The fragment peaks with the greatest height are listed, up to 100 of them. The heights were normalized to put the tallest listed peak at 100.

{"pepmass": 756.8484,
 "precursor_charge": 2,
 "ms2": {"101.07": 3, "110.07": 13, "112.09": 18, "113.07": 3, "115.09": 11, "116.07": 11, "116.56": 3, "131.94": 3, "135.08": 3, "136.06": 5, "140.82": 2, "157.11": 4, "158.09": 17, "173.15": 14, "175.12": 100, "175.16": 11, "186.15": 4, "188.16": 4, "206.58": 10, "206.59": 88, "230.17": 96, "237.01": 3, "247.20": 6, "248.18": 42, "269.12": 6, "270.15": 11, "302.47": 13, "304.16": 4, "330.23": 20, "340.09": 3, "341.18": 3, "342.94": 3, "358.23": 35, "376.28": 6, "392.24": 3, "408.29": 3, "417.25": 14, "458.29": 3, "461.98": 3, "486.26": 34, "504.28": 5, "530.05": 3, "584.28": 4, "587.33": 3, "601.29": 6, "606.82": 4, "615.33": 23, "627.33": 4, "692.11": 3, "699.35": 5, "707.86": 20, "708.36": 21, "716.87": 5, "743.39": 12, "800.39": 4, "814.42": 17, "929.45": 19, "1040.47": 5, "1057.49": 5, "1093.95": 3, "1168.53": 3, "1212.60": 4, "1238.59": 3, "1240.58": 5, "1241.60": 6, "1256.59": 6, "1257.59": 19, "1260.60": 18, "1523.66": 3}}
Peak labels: 175.12 is y1, 304.16 is y2, 417.25 is y3, 358.23 is b1, 615.33 is b3, 743.39 is b4, 814.42 is b5, 929.45 is b6, 157.11 is y1-H2O, 158.09 is y1-NH3, 486.26 is y4-H3PO4, 601.29 is y5-H3PO4, 800.39 is y7-H3PO4, 1057.49 is y9-H3PO4, 330.23 is a1, 458.29 is a2, 587.33 is a3, 707.86 is prec-H3PO4(2+), 101.07 is imm Q, 112.09 is imm R-NH3, 230.17 is cleaved tag, 708.36 is prec-H3PO4(2+) isotope
First choice: [TMT6plex]-QQEQADS[Phospho]LER
Match confidence: 99%
Modifications: a TMT 6/10/11-plex tag on the N-terminus and phosphorylation on S7
Calculated mass: 1511.6820 Da
Matched intensity: 55%
Bonds covered: 8 of 9
Protein's organism: Homo sapiens
Measured neutral mass: 1511.682 Da
Stretches of unproven order: Q2-E3

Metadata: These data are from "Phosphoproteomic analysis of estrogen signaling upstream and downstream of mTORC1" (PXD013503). The sample is from Homo sapiens. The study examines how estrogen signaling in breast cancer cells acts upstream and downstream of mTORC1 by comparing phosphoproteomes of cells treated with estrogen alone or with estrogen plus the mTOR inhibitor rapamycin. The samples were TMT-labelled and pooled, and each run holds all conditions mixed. Sample details: strain: MCF-7; material: cells; mixed conditions: estrogen; estrogen plus rapamycin. Spectrometer: Q Exactive.